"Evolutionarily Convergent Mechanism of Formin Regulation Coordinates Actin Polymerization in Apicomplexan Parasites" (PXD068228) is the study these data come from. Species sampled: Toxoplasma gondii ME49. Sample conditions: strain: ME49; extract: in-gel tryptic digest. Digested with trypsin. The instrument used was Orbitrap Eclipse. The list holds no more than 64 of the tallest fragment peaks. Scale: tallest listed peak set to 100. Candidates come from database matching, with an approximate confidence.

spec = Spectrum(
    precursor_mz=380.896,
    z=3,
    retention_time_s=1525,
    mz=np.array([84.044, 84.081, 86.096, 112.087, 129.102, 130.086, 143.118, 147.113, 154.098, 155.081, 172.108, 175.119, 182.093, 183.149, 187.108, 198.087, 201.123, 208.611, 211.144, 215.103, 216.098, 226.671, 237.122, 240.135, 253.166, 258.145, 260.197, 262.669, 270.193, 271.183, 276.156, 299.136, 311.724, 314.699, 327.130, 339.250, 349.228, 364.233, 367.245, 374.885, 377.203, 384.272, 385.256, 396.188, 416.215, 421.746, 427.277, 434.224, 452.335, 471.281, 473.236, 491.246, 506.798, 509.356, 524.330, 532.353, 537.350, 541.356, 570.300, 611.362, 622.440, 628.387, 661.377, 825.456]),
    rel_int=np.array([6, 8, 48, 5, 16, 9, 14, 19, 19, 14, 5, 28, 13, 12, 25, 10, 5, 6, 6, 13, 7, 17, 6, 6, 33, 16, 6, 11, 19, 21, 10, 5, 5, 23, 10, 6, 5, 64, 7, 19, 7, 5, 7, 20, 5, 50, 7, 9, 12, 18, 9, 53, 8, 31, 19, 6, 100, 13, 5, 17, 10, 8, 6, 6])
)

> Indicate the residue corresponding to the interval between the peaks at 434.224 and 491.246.
The peaks are 57.022 apart, matching glycine (G) with residue mass 57.021.

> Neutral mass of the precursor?
1139.666 Da, i.e. (m/z − 1.00728) × 3.

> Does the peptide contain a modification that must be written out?
No.

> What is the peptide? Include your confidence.
LRPIGIGGTEK
Certainty: 0.99

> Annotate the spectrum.
mz,ion
84.044,imm(E-H2O)
84.081,imm(K-NH3)
86.096,imm(L/I)
112.087,imm(R-NH3)
129.102,y1-H2O
130.086,y1-NH3
147.113,y1
175.119,b3-H2O++
198.087,int. GGT-H2O
208.611,y4-H2O++
216.098,int. GGT
237.122,y5-H2O++
253.166,b2-NH3
258.145,y2-H2O
270.193,b2
276.156,y2
339.250,a3
367.245,b3
377.203,y3
416.215,y4-H2O
434.224,y4
473.236,y5-H2O
491.246,y5
509.356,a5
537.350,b5